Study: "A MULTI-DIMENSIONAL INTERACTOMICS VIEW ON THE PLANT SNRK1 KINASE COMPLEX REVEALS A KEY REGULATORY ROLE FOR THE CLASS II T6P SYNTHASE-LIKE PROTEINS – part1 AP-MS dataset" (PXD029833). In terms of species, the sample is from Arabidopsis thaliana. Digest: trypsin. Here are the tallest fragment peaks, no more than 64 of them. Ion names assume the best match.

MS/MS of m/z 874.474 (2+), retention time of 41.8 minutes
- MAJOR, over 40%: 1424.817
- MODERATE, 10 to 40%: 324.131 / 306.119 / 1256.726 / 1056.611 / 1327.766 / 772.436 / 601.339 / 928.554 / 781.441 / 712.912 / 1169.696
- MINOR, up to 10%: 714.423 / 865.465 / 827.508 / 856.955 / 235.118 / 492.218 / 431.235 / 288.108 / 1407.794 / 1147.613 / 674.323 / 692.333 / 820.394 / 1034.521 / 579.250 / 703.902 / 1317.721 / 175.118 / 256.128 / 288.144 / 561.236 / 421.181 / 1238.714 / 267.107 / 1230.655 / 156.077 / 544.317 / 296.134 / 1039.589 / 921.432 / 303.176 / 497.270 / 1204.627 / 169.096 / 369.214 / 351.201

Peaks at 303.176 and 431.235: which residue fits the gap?
The distance between the peaks is 128.059, which fits the residue mass of glutamine (Q), 128.059.

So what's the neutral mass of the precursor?
By the relation M = (m/z − 1.00728) × 2, M is 1746.933 Da.

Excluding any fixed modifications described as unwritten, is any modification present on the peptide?
No modifications to list.

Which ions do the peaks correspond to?
y1+ = 175.118; y2+ = 303.176; y3+ = 431.235; y4+ = 544.317; y5+ = 601.339; y6+ = 714.423; y7+ = 827.508; y8+ = 928.554; y9+ = 1056.611; y10+ = 1169.696; y11+ = 1256.726; y12+ = 1327.766; y13+ = 1424.817; y13++ = 712.912; y14++ = 781.441; b3+ = 324.131; b4+ = 421.181; b5+ = 492.218; b6+ = 579.250; b7+ = 692.333; b8+ = 820.394; b9+ = 921.432; b10+ = 1034.521; b11+ = 1147.613; b12+ = 1204.627; b13+ = 1317.721; y9-NH3+ = 1039.589; y11-H2O+ = 1238.714; y13-NH3+ = 1407.794; y13-H2O++ = 703.902; y14-H2O++ = 772.436; b3-H2O+ = 306.119; b6-H2O+ = 561.236; b7-H2O+ = 674.323; a3+ = 296.134; parent-H2O++ = 865.465; PA internal = 169.096; HP internal = 235.118; PAS internal = 256.128; EH internal = 267.107; PASL internal = 369.214; PASLQ internal = 497.270

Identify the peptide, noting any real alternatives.
GEHPASLQTLLGIQQR (0.99)